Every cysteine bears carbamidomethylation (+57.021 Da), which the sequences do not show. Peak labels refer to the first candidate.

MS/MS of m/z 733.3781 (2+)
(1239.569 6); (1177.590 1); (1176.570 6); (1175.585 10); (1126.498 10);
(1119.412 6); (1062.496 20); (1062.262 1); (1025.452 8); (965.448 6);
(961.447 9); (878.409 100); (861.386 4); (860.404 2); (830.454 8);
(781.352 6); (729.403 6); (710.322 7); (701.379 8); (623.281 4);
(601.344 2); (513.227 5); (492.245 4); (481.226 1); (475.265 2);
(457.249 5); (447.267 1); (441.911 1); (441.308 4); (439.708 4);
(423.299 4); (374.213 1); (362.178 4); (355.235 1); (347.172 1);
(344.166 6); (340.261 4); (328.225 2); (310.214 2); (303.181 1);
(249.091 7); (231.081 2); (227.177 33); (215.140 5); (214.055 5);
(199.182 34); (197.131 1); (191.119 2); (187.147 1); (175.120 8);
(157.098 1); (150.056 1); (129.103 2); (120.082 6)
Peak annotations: 175.120 -> y1; 187.147 -> int. IT-28; 197.131 -> int. IT-18; 199.182 -> a2; 215.140 -> int. IT; 227.177 -> b2; 231.081 -> int. TM(+15.99)-18; 249.091 -> int. TM(+15.99); 310.214 -> int. IIT-18; 328.225 -> int. IIT; 340.261 -> b3; 344.166 -> int. ITM(+15.99)-18; 362.178 -> int. ITM(+15.99); 423.299 -> b4-18; 439.708 -> y8^2; 441.308 -> b4; 475.265 -> int. IITM(+15.99); 481.226 -> y9-64^2; 492.245 -> y4; 513.227 -> y9^2; 623.281 -> y5; 701.379 -> parent-64^2; 710.322 -> y6; 781.352 -> y7; 860.404 -> y8-18; 861.386 -> y8-17; 878.409 -> y8; 961.447 -> y9-64; 1025.452 -> y9; 1062.496 -> y10-64; 1126.498 -> y10; 1175.585 -> y11-64; 1239.569 -> y11
Peptide: LIITM(+15.99)PASMSTER, 99%
PTMs: oxidation on M5
Theoretical neutral mass: 1464.7316 Da
Share of listed intensity explained: 83%
Bond coverage: 9 of 12
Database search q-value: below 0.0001
Measured neutral mass: 1464.742 Da
Order taken from the database: S10-E12

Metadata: Taxonomy: Arabidopsis thaliana. Soluble proteins from ground 6 DAS seedlings in HEPES buffer, short SDS-PAGE, in-gel trypsin digestion; nanoLC on a 40 cm C18 column, 60 min gradient, Q Exactive HF DDA (top 30). Sample conditions: strain: Col-0; genotype: wild type; material: seedlings (cotyledons); treatment: lincomycin; time: 6 days after sowing; extract: soluble protein fraction. Digestion: trypsin.